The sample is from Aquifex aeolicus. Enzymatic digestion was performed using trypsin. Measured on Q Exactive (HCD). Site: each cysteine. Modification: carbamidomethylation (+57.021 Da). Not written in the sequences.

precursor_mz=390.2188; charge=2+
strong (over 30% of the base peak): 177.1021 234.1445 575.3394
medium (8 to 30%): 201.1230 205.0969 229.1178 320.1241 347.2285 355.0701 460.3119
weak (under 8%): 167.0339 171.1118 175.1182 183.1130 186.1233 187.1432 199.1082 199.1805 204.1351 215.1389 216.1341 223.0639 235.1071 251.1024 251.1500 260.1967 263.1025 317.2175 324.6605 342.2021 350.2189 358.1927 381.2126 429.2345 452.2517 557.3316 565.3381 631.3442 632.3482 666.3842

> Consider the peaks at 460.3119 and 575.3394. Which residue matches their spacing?
The step is 115.0275; aspartate (D) has residue mass 115.0269 and matches it.

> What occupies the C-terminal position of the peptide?
Residue: lysine (K).

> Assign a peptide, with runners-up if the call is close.
GFDLISK, 95%

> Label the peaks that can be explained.
a2 at 177.10, int IS-H2O at 183.11, int IS at 201.12, b2 at 205.10, y2-H2O at 216.13, int DL at 229.12, y2 at 234.14, int FD-CO at 235.11, int FD at 263.10, b3 at 320.12, int DLI at 342.20, y3 at 347.23, p-H2O 2+ at 381.21, int DLIS at 429.23, y4 at 460.31, y5-H2O at 557.33, y5 at 575.34

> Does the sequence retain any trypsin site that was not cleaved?
None.

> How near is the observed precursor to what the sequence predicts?
With a calculated m/z of 390.2185, the error comes to +0.7 ppm.

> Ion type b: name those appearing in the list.
b2 and b3.